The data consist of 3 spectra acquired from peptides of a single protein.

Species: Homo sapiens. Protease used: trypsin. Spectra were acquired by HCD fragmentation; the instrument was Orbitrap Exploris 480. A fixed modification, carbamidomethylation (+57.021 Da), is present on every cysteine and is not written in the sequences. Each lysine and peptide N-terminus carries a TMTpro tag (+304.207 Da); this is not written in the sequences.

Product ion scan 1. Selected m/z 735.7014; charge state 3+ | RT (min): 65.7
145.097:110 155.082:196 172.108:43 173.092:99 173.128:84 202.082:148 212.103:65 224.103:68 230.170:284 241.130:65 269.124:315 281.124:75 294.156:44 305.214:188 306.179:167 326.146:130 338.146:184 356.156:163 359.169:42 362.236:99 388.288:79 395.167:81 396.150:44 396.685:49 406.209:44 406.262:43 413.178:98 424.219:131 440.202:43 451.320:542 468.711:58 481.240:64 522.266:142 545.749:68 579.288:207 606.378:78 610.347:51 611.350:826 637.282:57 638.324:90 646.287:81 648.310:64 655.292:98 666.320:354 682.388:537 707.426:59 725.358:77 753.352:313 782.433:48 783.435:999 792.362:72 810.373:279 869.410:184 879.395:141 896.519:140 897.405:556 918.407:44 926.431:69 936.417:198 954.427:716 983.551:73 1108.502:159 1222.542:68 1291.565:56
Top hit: GCGSSGSGPGNSITACK
Confidence in the match: 99%
Fragment matches:
  451.320 y1 +K
  611.350 y2 +C
  306.179 y2 2+
  682.388 y3 +A
  783.435 y4 +T
  896.519 y5 +I
  983.551 y6 +S
  362.236 b1 +G
  522.266 b2 +C
  579.288 b3 +G
  666.320 b4 +S
  753.352 b5 +S
  810.373 b6 +G
  897.405 b7 +S
  954.427 b8 +G
  1108.502 b10 +PG
  1222.542 b11 +N
  648.310 b4-H2O
  792.362 b6-H2O
  879.395 b7-H2O
  936.417 b8-H2O
  1291.565 b12-H2O
  638.324 a4
  725.358 a5
  869.410 a7
  926.431 a8
  145.097 TA-CO internal
  155.082 GP internal
  173.092 TA internal
  202.082 NS internal
  212.103 GPG internal
  269.124 PGN internal
  326.146 GPGN internal
  356.156 PGNS internal
  305.214 whole tag

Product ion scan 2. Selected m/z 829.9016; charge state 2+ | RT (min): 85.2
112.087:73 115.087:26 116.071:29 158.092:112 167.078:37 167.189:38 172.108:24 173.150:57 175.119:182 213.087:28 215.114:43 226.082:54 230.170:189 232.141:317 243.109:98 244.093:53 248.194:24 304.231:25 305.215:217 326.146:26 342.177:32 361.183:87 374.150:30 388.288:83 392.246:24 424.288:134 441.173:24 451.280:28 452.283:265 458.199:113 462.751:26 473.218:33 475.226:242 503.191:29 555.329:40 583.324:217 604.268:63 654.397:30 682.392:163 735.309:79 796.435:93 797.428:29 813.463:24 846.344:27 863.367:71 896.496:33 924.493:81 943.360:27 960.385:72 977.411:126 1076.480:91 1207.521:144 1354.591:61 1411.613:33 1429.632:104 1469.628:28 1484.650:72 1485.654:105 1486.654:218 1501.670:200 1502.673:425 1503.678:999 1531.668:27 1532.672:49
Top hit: FMVNQMENEGR
Confidence in the match: 99%
Fragment matches:
  175.119 y1 +R
  232.141 y2 +G
  361.183 y3 +E
  475.226 y4 +N
  604.268 y5 +E
  735.309 y6 +M
  863.367 y7 +Q
  977.411 y8 +N
  1076.480 y9 +V
  1207.521 y10 +M
  452.283 b1 +F
  583.324 b2 +M
  682.392 b3 +V
  796.435 b4 +N
  924.493 b5 +Q
  158.092 y1-NH3
  215.114 y2-NH3
  458.199 y4-NH3
  846.344 y7-NH3
  960.385 y8-NH3
  424.288 a1
  555.329 a2
  654.397 a3
  896.496 a5
  226.082 EN-H2O internal
  243.109 NQ internal
  244.093 EN internal
  342.177 VNQ internal
  374.150 NQM internal
  473.218 MVNQ internal
  503.191 NQME internal
  112.087 imm. R-NH3
  305.215 whole tag

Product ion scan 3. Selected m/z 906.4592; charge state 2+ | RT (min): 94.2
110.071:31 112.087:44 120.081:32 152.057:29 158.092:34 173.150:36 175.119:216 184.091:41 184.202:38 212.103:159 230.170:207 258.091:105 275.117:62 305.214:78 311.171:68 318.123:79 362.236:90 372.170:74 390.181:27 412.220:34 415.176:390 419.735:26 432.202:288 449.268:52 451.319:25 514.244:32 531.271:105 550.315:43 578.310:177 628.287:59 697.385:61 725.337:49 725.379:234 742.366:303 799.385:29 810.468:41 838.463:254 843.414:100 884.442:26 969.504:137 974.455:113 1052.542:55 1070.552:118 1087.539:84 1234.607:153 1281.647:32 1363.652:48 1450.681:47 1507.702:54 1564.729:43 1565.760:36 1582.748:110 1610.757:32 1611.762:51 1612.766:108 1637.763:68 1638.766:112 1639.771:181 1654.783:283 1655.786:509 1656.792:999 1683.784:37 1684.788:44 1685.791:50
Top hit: GSEFLMTPNVPCR
Confidence in the match: 99%
Fragment matches:
  175.119 y1 +R
  432.202 y3 +PC
  531.271 y4 +V
  742.366 y6 +PN
  843.414 y7 +T
  974.455 y8 +M
  1087.539 y9 +L
  1234.607 y10 +F
  1363.652 y11 +E
  1450.681 y12 +S
  362.236 b1 +G
  449.268 b2 +S
  578.310 b3 +E
  725.379 b4 +F
  838.463 b5 +L
  969.504 b6 +M
  1070.552 b7 +T
  1281.647 b9 +PN
  158.092 y1-NH3
  318.123 y2-NH3
  415.176 y3-NH3
  514.244 y4-NH3
  628.287 y5-NH3
  725.337 y6-NH3
  1052.542 b7-H2O
  550.315 a3
  697.385 a4
  810.468 a5
  212.103 PN internal
  258.091 PC internal
  311.171 PNV internal
  412.220 TPNV internal
  112.087 imm. R-NH3
  120.081 imm. F
  305.214 whole tag

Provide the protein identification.
A-kinase anchor protein SPHKAP (SPHKAP, Q2M3C7).